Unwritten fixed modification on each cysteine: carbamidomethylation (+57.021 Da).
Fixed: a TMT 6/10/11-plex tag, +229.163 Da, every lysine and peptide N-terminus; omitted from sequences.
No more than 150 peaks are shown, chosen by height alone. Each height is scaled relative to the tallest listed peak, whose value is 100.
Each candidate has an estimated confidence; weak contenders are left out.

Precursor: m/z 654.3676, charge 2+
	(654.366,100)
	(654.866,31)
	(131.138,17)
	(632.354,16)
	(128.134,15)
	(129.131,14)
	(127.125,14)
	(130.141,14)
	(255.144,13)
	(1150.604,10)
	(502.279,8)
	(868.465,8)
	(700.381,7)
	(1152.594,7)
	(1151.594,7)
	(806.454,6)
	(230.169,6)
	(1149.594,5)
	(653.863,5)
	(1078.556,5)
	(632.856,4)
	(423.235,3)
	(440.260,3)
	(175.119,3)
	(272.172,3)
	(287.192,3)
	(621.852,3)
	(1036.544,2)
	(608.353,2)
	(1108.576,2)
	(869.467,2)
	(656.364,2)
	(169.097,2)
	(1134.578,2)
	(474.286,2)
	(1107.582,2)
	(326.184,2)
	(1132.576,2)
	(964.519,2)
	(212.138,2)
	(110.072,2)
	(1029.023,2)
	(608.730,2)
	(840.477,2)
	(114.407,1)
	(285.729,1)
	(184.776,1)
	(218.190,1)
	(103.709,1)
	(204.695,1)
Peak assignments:
y1 +R: 175.12
y2 +P: 272.17
y4 +PA: 440.26
y6 +PA: 608.35
y8 +PT: 806.45
y10 +GT: 964.52
b1 +G: 287.19
b4 +GGT: 502.28
b6 +PT: 700.38
b8 +PA: 868.47
b10 +PA: 1036.54
y2-NH3: 255.14
y3-NH3: 326.18
y4-NH3: 423.24
a4: 474.29
a8: 840.48
p++: 654.37
int(PA): 169.10
cleaved tag: 230.17
reporter: 127.13
reporter: 128.13
reporter: 129.13
reporter: 130.14
reporter: 131.14
p++ iso1: 654.87
b8 iso1: 869.47
Plausible peptides:
1. GGGTPTPAPAPR	confident
Modified residues: only the fixed ones; Molecular formula: C54[13C]4H95N16[15N]O17; Calculated monoisotopic mass: 1306.7196 Da; Share of listed intensity explained: 77%; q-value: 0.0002; Species: Gallus gallus; Order not shown by the fragments: G3-T4, P5-T6, P7-A8, P9-A10

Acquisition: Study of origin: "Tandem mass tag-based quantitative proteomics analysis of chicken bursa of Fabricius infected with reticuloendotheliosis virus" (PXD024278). Material from Gallus gallus was analysed. Recorded for this sample: strain: specific-pathogen-free chicken; material: bursa of Fabricius; fraction: 5. Protease for the digest: trypsin. Mass spectrometer: Q Exactive Plus. Fragmentation method: HCD.